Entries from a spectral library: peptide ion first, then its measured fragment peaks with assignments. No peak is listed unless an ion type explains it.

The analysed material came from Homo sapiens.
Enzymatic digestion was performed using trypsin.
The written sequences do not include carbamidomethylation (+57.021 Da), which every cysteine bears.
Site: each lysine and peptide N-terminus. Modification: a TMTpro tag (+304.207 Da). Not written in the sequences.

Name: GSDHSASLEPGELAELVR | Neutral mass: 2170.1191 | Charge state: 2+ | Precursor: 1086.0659
110.072=11 imm(H)
158.092=6 y1-NH3
175.119=61 y1
201.087=4 int(AE)
257.161=7 y2-NH3
274.187=8 y2
284.124=19 int(EPG)
305.214=10 intact tag
314.171=9 int(ELA)
362.236=20 b1
387.271=30 y3
397.208=14 int(LEPG)
421.272=6 a2
449.268=13 b2
468.245=8 int(PGELA)
516.313=8 y4
564.295=100 b3
587.351=8 y5
597.288=15 int(PGELAE)
673.359=17 a4
700.435=29 y6
701.354=26 b4
760.391=10 a5
770.375=7 b5-H2O
788.386=22 b5
831.428=4 a6
841.412=5 b6-H2O
859.422=17 b6
928.444=19 b7-H2O
946.455=18 b7
966.529=7 y9-NH3
983.552=90 y9
1031.546=5 a8
1041.527=13 b8-H2O
1059.540=9 b8
1112.594=10 y10
1170.571=6 b9-H2O
1188.582=36 b9
1225.679=7 y11
1312.712=11 y12
1383.748=7 y13
1470.780=9 y14
1607.840=17 y15
Estimated probability: 99%

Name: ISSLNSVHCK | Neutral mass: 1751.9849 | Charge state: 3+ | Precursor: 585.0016
110.072=100 imm(H)
184.072=6 int(NS-H2O)
201.123=2 int(SL)
202.082=5 int(NS)
228.134=4 int(LN)
237.135=3 int(VH)
270.102=2 int(HC-CO)
298.097=11 int(HC)
305.215=17 intact tag
390.304=10 a1
418.299=26 b1
451.320=32 y1
487.321=3 b2-H2O
505.331=14 b2
564.368=4 a3
574.352=15 b3-H2O
592.363=35 b3
611.351=52 y2
677.452=6 a4
687.437=6 b4-H2O
705.447=24 b4
748.410=46 y3
791.494=2 a5
819.490=19 b5
847.475=2 y4
878.527=7 a6
888.511=21 b6-H2O
906.521=23 b6
934.510=2 y5
977.596=4 a7
987.584=4 b7-H2O
1005.591=6 b7
1048.552=2 y6
1142.650=3 b8
1335.703=2 y9
Estimated probability: 99%

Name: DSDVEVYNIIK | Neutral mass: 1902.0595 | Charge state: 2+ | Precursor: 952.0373
102.055=3 imm(E)
136.076=17 imm(Y)
200.139=4 int(NI-CO)
228.135=4 int(NI)
278.114=13 int(YN)
305.214=24 intact tag
377.182=6 int(VYN)
391.198=6 int(YNI)
420.241=44 b1
431.178=4 int(SDVE)
451.320=99 y1
479.278=3 a2
506.224=2 int(EVYN)
507.273=8 b2
564.404=47 y2
604.290=2 b3-H2O
622.300=91 b3
677.488=17 y3
693.373=7 a4
721.369=33 b4
774.505=3 y4-NH3
791.531=17 y4
822.417=12 a5
832.399=3 b5-H2O
850.411=100 b5
921.487=10 a6
931.470=3 b6-H2O
949.480=57 b6
954.594=16 y5
1053.662=5 y6
1084.550=5 a7
1112.543=24 b7
1182.704=3 y7
1198.592=5 a8
1208.576=2 b8-H2O
1226.586=33 b8
1281.774=3 y8
1311.675=3 a9
1339.669=14 b9
1452.749=4 b10
Estimated probability: 99%

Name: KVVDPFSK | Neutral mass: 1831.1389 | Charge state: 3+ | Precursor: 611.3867
120.081=4 imm(F)
217.133=6 int(PF-CO)
245.128=3 int(PF)
305.214=21 intact tag
332.160=2 int(PFS)
451.320=21 y1
538.352=32 y2
574.369=2 b5^2
647.904=3 b6^2
685.419=11 y3
709.521=12 a1
737.516=32 b1
782.473=97 y4
808.589=14 a2
836.584=28 b2
897.493=10 y5
935.653=14 b3
996.568=5 y6
1050.680=100 b4
1095.635=4 y7
Estimated probability: 99%

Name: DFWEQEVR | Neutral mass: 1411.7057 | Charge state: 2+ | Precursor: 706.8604
101.071=9 imm(Q)
102.055=11 imm(E)
112.087=7 imm(R-NH3)
120.081=8 imm(F)
157.108=3 y1-H2O
158.092=24 y1-NH3
175.119=82 y1
240.098=15 int(EQ-H2O)
257.161=18 y2-NH3
258.108=14 int(EQ)
274.187=93 y2
305.215=4 intact tag
306.160=8 int(FW-CO)
316.129=8 int(WE)
334.155=13 int(FW)
357.177=4 int(QEV)
369.140=8 int(EQE-H2O)
387.150=5 int(EQE)
403.230=7 y3
420.241=35 b1
444.188=5 int(WEQ)
463.198=7 int(FWE)
513.278=5 y4-H2O
531.288=44 y4
539.315=7 a2
567.310=28 b2
573.230=4 int(WEQE)
660.331=7 y5
725.394=11 a3
753.387=26 b3
846.410=9 y6
854.436=4 a4
882.432=24 b4
976.453=4 y7-NH3
993.479=100 y7
1010.490=10 b5
1139.533=7 b6
Estimated probability: 99%

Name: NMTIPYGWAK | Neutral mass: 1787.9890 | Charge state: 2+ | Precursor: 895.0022
159.091=10 imm(W)
233.128=15 int(PY-CO)
261.124=9 int(PY)
305.215=30 intact tag
318.145=11 int(PYG)
391.264=12 a1
419.258=51 b1
451.320=92 y1
522.303=12 a2
522.357=39 y2
550.298=41 b2
575.262=8 int(PYGWA)
623.350=16 a3
633.334=26 b3-H2O
651.345=100 b3
708.437=9 y3
736.435=17 a4
746.418=18 b4-H2O
764.429=45 b4
1024.542=4 b6
1025.572=37 y6
Estimated probability: 99%